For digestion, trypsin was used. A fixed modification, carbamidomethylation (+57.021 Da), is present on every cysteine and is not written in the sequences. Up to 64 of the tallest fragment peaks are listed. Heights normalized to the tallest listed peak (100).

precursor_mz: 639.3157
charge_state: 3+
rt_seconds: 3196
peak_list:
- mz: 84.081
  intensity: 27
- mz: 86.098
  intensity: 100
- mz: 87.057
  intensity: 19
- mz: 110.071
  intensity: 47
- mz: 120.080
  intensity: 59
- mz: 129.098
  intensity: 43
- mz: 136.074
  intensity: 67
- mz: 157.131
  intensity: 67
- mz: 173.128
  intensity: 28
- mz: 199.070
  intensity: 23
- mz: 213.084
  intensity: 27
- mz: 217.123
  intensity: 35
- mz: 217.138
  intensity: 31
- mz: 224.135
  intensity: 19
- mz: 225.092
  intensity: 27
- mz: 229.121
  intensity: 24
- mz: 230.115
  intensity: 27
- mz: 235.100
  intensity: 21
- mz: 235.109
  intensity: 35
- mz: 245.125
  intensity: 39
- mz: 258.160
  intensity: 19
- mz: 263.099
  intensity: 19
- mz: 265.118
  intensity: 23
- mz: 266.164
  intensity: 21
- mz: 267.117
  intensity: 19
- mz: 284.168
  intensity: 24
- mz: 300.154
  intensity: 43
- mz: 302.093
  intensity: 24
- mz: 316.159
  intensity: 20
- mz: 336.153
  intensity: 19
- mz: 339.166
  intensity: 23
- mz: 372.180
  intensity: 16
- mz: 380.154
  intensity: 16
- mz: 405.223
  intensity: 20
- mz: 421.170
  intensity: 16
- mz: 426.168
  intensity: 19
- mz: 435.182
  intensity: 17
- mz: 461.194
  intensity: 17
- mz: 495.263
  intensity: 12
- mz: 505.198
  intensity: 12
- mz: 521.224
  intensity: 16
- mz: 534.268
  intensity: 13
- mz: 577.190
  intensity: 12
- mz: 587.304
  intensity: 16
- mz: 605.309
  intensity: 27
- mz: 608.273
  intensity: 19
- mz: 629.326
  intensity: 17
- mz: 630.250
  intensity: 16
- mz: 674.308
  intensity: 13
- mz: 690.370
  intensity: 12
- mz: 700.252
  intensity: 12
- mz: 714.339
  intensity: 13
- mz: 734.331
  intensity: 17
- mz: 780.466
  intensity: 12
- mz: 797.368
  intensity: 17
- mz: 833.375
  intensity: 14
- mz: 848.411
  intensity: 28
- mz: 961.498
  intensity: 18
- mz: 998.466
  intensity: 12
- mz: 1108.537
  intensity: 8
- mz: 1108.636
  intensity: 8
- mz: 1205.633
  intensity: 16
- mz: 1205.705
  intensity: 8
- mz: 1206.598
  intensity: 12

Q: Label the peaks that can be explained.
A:
- y2, 284.168
- y4, 534.268
- y5, 605.309
- y6, 734.331
- y7, 848.411
- y8, 961.498
- y9, 1108.537
- y10, 1205.633
- b3, 300.154
- y2-H2O, 266.164
- y5-H2O, 587.304
- a2, 157.131
- internal-DFY, 426.168
- Imm-K-NH3, 84.081
- Imm-L/I, 86.098
- Imm-N, 87.057
- Imm-H, 110.071
- Imm-F, 120.080
- Imm-Y, 136.074

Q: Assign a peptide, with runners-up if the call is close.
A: ALDFYTPFLNEAYSHK (confidence 99%)

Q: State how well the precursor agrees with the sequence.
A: The theoretical m/z is 639.3123, which gives an error of +5.2 ppm.